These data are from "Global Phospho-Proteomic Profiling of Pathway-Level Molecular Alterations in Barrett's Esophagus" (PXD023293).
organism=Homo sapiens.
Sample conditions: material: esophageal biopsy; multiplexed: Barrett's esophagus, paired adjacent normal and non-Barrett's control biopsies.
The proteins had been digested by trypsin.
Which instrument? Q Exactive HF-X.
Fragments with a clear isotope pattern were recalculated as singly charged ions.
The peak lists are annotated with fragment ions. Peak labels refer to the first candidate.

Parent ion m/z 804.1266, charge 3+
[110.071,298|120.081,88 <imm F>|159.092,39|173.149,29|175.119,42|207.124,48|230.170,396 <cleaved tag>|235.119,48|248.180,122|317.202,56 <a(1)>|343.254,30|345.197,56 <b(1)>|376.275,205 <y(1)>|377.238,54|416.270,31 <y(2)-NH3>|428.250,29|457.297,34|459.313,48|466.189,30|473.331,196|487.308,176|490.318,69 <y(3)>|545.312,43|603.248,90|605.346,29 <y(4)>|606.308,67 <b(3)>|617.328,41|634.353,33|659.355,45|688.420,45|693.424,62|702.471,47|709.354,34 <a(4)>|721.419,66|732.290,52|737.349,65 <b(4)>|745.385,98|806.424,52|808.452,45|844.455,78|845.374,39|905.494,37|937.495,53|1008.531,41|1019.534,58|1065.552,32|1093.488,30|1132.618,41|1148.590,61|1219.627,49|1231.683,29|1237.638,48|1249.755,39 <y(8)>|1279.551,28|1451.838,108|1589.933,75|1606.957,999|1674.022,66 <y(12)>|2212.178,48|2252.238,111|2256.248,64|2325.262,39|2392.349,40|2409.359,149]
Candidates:
1. (tmt)-DFNMPLTISSLK(tmt)DGGK(tmt) [0.90]
Mods: a TMT 6/10/11-plex tag on the N-terminus, a TMT 6/10/11-plex tag on K12 and a TMT 6/10/11-plex tag on K16 | Chemical formula: C99[13C]12H183N22[15N]3O31S | Error: +1.4 ppm | Matched intensity: 22% | Cleavages seen: 7 of 15 | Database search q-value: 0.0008 | Protein's organism: Homo sapiens | Order taken from the database: F2-N3, P5-I8, S9-K12